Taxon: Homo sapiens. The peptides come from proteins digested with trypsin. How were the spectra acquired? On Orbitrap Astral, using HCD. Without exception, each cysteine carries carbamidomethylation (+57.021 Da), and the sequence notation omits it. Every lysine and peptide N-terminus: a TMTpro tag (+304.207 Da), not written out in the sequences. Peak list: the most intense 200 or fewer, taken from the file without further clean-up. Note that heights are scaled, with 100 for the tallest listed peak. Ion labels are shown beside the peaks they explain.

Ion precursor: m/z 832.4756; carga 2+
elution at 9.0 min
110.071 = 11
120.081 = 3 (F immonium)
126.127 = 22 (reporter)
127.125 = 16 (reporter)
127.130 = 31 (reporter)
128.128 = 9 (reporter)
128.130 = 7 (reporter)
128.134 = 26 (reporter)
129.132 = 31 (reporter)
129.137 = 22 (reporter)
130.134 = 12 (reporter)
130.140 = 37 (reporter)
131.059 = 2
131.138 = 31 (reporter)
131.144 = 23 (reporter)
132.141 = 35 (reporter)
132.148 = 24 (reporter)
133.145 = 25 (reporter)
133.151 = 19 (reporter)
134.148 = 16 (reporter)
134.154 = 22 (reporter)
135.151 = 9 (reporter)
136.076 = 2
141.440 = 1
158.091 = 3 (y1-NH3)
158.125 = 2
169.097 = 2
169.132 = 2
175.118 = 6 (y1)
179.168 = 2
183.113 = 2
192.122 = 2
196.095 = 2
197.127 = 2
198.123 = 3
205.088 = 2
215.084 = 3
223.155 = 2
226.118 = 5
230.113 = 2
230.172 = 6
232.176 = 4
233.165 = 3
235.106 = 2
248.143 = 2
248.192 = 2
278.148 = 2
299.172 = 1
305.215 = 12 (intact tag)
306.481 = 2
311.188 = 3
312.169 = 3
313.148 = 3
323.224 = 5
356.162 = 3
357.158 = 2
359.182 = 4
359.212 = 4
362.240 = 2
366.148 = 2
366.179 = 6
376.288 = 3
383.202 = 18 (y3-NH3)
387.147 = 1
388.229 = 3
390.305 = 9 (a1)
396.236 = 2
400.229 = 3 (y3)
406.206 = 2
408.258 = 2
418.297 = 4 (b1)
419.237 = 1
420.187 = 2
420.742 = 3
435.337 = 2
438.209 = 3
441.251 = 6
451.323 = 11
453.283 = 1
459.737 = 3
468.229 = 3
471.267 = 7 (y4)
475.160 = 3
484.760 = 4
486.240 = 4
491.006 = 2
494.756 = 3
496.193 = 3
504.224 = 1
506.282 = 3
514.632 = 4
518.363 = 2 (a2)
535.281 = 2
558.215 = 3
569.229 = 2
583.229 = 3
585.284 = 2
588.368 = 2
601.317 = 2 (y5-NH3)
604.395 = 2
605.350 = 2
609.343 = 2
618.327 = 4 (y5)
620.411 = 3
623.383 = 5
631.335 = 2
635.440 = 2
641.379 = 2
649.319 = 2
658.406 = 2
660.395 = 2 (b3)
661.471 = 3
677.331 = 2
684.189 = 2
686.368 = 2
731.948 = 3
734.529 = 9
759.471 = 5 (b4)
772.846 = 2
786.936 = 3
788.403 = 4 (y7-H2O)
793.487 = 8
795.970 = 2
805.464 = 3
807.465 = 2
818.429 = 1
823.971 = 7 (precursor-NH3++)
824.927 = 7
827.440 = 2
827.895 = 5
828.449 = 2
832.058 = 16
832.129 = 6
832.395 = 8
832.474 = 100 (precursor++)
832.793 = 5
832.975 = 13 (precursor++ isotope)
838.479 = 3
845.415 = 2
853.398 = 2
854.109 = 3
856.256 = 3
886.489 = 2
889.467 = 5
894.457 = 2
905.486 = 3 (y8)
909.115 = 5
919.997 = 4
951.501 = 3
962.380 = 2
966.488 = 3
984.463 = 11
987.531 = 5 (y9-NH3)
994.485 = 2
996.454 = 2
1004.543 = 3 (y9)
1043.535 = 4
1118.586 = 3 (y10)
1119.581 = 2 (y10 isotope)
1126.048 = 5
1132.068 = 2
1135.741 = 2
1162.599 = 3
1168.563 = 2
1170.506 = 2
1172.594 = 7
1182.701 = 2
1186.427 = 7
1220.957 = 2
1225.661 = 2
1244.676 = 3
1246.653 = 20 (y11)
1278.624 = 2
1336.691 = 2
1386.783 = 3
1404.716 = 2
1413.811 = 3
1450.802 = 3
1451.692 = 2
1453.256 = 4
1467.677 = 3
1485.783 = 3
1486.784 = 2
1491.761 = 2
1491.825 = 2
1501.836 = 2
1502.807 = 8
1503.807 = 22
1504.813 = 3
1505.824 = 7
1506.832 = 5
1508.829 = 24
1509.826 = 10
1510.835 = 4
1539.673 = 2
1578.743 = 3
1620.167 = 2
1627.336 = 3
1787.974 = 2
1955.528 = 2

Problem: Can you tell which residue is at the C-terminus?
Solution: R (arginine).

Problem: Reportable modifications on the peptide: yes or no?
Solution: The answer is no.

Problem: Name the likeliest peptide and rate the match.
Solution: IQNVVTSFAPQR
Reliability: 0.99
Close rivals: nothing close

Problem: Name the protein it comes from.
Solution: Laminin subunit beta-2 (LAMB2, P55268), residues 108 to 119.

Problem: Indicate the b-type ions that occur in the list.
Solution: b1, b3 and b4.

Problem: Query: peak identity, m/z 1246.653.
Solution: m/z 1246.653 is labelled y11, which refers to the last 11 residues (QNVVTSFAPQR), charge 1+.

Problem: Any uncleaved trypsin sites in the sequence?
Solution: It has none.